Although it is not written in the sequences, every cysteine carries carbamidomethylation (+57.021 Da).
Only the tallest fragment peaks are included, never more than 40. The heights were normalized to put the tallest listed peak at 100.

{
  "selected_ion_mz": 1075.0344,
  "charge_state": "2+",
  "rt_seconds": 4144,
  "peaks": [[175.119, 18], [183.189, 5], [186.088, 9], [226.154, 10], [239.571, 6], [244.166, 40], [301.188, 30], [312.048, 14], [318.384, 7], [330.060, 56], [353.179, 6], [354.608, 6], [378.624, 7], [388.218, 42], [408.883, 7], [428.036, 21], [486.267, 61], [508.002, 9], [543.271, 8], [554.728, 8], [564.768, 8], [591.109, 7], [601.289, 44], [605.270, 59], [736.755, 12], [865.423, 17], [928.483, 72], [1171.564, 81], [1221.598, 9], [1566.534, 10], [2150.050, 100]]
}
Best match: RTLDDVIDGADIFLGCSGPK (good)
Modified residues: only the fixed ones; Formula: C92H149N25O32S; Precursor error: +1.0 ppm; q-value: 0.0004; Precursor neutral mass: 2148.054 Da; Stretches of unproven order: R1-D4, V6-D8, G9-D11, F13-L14, G15-C16, P19-K20
Ions assigned: 244.17 = y2 +PK, 301.19 = y3 +G, 388.22 = y4 +S, 605.27 = y6 +GC, 865.42 = y8 +FL, 1221.60 = y12, 486.27 = b4, 601.29 = b5 +D, 928.48 = b8 +VID, 1171.56 = b11 +GAD, 226.15 = y2-H2O

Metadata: The protein sample was treated with trypsin for digestion.